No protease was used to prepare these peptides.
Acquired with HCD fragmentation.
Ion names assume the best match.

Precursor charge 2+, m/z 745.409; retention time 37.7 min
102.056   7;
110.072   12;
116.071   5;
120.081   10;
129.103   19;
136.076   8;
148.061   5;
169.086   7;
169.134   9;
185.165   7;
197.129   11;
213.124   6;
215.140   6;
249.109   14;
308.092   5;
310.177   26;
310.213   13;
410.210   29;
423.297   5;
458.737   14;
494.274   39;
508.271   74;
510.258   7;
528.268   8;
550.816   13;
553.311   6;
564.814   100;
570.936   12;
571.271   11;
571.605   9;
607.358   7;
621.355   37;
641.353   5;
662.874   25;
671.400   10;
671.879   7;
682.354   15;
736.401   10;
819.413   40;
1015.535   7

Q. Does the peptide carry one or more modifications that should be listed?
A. No, none.

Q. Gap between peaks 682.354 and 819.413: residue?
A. The step is 137.059; histidine (H) has residue mass 137.059 and matches it.

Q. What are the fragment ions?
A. 102.056: Imm-E; 110.072: Imm-H; 148.061: y1; 169.134: int PV-CO; 197.129: int PV; 215.140: int LT; 249.109: y2; 310.213: int PVL; 410.210: b7^2; 423.297: int PVLL; 458.737: b8^2; 508.271: b9^2; 553.311: b5; 564.814: b10^2; 621.355: b11^2; 662.874: b12-H2O^2; 671.400: y6; 671.879: b12^2; 682.354: b6; 736.401: parent-H2O^2; 819.413: b7; 1015.535: b9

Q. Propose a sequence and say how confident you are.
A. RVAPEEHPVLLTE (prob. 99%)

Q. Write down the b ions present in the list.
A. b5, b6, b7, b8, b9, b10, b11 and b12.

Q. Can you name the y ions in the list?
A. y1, y2 and y6.